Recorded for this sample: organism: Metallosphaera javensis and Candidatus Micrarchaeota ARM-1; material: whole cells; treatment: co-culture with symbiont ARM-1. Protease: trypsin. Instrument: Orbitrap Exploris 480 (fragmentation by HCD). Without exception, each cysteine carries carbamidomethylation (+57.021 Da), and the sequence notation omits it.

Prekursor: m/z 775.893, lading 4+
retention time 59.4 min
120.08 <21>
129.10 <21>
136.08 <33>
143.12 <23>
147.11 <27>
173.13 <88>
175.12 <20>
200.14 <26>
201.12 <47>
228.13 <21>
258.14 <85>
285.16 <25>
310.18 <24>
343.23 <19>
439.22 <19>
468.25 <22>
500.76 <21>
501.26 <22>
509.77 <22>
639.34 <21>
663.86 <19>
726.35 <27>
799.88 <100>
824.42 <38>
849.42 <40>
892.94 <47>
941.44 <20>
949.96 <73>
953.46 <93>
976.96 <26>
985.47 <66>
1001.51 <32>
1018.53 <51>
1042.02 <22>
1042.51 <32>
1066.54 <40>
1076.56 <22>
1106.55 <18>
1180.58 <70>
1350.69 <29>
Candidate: QVIHPSQVEIANSVFS(fo)PSKEELEWYR
Conf.: doubtful
Alternatives: QVIHPSQVEIANSVFSPS(fo)KEELEWYR (doubtful)
Peaks accounted for, assuming the first: y12²⁺ 799.88, int(KE) 258.14, y15²⁺ 949.96, y16²⁺ 985.47, b9 1018.53, y14²⁺ 892.94, y13²⁺ 849.42, imm Y 136.08, y17²⁺ M+1 1042.51, b9-NH3 1001.51, y11²⁺ 726.35, y16-NH3²⁺ 976.96, a2 200.14, b9²⁺ 509.77, y17²⁺ 1042.02, b9-NH3²⁺ 501.26, b2 228.13, b9-H2O²⁺ 500.76, imm F 120.08, y1 175.12, y15-NH3²⁺ 941.44, y6-H2O²⁺ 439.22, y18²⁺ 1106.55